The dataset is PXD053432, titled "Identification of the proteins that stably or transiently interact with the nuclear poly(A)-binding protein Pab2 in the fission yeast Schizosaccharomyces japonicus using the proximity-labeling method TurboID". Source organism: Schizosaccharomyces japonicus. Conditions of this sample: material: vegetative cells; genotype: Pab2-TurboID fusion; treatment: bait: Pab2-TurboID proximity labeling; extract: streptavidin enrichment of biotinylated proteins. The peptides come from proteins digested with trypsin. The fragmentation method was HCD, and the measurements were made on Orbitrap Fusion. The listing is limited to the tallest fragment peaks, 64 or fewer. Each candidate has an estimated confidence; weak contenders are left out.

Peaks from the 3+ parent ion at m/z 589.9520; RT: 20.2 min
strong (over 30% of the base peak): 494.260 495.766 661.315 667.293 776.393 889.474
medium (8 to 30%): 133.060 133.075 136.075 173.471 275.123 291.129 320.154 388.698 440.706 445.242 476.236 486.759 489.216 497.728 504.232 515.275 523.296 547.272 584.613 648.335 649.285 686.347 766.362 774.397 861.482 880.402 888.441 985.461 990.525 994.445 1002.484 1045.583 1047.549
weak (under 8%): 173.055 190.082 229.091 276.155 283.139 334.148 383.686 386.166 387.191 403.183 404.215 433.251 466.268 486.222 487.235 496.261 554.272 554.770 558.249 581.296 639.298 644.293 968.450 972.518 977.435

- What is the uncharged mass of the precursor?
  Evaluating 3 × (m/z − 1.00728) gives 1766.834 Da.

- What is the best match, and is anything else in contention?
    HHQTYVNNLNAAEEK | secure

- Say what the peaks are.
  136.075 -> Y immonium, 275.123 -> b2, 276.155 -> y2, 334.148 -> b5²⁺, 383.686 -> b6²⁺, 386.166 -> int. NAAE, 387.191 -> y3-H2O, 403.183 -> b3, 440.706 -> b7²⁺, 476.236 -> y4, 486.222 -> b4-H2O, 489.216 -> b8-NH3²⁺, 497.728 -> b8²⁺, 504.232 -> b4, 547.272 -> y5, 554.272 -> b9²⁺, 639.298 -> a5, 644.293 -> y6-NH3, 649.285 -> b5-H2O, 661.315 -> y6, 667.293 -> b5, 766.362 -> b6, 774.397 -> y7, 880.402 -> b7, 888.441 -> y8, 985.461 -> y9-NH3, 994.445 -> b8, 1002.484 -> y9

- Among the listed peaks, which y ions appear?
  y2, y4, y5, y6, y7, y8 and y9.

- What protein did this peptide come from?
  Superoxide dismutase (sod2, B6K3W1), residues 54 to 68.